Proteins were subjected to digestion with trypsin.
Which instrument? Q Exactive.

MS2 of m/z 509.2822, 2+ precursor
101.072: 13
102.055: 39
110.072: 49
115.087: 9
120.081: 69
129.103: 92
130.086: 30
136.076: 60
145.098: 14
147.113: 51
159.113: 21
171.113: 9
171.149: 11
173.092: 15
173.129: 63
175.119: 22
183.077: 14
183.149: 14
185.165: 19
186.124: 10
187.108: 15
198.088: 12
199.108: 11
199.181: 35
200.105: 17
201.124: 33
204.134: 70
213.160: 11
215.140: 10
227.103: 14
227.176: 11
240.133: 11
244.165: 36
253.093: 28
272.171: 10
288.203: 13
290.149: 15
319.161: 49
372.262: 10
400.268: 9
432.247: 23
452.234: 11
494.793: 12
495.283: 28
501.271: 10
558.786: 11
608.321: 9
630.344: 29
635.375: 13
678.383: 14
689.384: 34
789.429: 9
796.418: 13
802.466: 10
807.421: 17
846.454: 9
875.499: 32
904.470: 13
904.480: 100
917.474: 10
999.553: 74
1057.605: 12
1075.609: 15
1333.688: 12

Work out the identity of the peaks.
y1 +K = 147.113, y2 +G = 204.134, y3 +D = 319.161, y4 +L = 432.247, y7 +GTV = 689.384, y8 +L = 802.466, y1-H2O = 129.103, y1-NH3 = 130.086, y2-H2O = 186.124, y2-NH3 = 187.108, b2-H2O = 198.088, b8-H2O = 796.418, a1 = 101.072

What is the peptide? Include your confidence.
QSLGTVLDGK (high, 99%)

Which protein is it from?
Flagellar hook-associated protein 1 (flgK, P39810), residues 253 to 262.

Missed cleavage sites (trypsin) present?
None present.

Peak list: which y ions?
y1, y2, y3, y4, y7 and y8.

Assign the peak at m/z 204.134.
Peak m/z 204.134 -> y2: the last 2 residues (GK), charge 1+.